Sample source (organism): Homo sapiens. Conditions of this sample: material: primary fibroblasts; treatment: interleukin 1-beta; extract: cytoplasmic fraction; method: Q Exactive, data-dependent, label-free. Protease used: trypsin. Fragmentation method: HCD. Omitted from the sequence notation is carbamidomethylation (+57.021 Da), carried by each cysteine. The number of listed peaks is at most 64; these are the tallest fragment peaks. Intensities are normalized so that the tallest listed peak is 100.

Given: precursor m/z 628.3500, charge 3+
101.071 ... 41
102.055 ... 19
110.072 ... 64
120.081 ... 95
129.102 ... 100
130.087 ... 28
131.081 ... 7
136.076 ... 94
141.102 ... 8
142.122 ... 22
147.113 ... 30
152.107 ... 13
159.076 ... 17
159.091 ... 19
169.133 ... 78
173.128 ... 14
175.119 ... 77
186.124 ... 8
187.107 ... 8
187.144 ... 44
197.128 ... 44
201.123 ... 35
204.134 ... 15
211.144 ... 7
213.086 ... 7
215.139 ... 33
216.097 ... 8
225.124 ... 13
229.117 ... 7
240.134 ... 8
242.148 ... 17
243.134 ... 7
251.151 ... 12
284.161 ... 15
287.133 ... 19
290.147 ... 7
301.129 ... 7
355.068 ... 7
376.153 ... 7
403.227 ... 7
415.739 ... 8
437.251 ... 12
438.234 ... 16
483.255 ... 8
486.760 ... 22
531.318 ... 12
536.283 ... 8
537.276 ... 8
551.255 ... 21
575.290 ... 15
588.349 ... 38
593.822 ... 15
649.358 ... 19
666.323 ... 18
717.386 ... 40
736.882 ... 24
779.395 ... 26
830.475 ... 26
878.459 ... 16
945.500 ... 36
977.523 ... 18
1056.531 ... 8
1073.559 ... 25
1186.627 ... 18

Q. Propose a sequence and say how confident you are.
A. LTPVSAQLQDIEGKIDR
ID confidence: 90%

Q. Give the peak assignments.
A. 101.071 [Q immonium] | 102.055 [E immonium] | 175.119 [y1] | 187.144 [a2] | 197.128 [b2-H2O] | 215.139 [b2] | 284.161 [int. PVS] | 287.133 [int. SAQ] | 290.147 [y2] | 403.227 [y3] | 415.739 [y7(2+)] | 483.255 [int. PVSAQ] | 531.318 [y4] | 537.276 [y9(2+)] | 588.349 [y5] | 593.822 [y10(2+)] | 717.386 [y6] | 736.882 [y13(2+)] | 830.475 [y7] | 945.500 [y8] | 1056.531 [y9-NH3] | 1073.559 [y9] | 1186.627 [y10]

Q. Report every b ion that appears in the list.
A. b2.

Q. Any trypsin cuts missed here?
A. n = 1; after K14.

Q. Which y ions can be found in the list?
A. y1, y2, y3, y4, y5, y6, y7, y8, y9, y10 and y13.